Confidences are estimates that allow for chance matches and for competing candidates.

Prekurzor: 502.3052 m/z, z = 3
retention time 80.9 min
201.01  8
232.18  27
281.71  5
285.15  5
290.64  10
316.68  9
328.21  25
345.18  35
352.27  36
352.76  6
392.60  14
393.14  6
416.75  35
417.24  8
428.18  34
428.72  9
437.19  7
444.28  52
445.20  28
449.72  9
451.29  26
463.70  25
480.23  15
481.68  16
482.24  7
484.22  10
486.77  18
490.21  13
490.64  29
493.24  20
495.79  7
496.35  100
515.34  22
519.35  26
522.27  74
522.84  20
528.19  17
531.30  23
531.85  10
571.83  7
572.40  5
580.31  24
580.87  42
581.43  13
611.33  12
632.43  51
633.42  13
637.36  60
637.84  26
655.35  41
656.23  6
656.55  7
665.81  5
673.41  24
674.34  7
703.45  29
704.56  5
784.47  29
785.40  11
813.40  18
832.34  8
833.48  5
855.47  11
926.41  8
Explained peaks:
232.18  y2
345.18  y3
444.28  y4
515.34  y5
673.41  y7
437.19  y9^2
519.35  b2
632.43  b3
703.45  b4
352.27  b4^2
416.75  b5^2
495.79  b7^2
531.30  b8^2
580.87  b9^2
637.36  b10^2
665.81  b11^2
784.47  y8-H2O
855.47  y9-H2O
486.77  b7-H2O^2
522.27  b8-H2O^2
571.83  b9-H2O^2
328.21  y3-NH3 or y7-H2O^2
633.42  b3+i
674.34  y7+i
704.56  b4+i
785.40  y8-H2O+i
Top candidate: (+304.21)-TLLAEGTAVLGR (99%)
Chemical formula: C60[13C]7H118N16[15N]2O20
Calculated monoisotopic mass: 1503.8945 Da
Bonds covered: 9 of 11
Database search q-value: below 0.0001
Source protein: Siderophore biosynthesis L-2,4-diaminobutyrate decarboxylase (KY5_1977c, A0A291Q678)
Species: Streptomyces formicae
Neutral mass: 1503.894 Da
Order taken from the database: T1-L2, G6-T7

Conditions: The origin of the sample is Streptomyces formicae. Sample conditions: material: whole-cell biomass; medium: SFM agar; time: 5 days growth. Cleaved with trypsin. Note that the data were acquired on Orbitrap Eclipse with CID fragmentation. Low-resolution MS/MS; allow 0.5 m/z on fragment masses.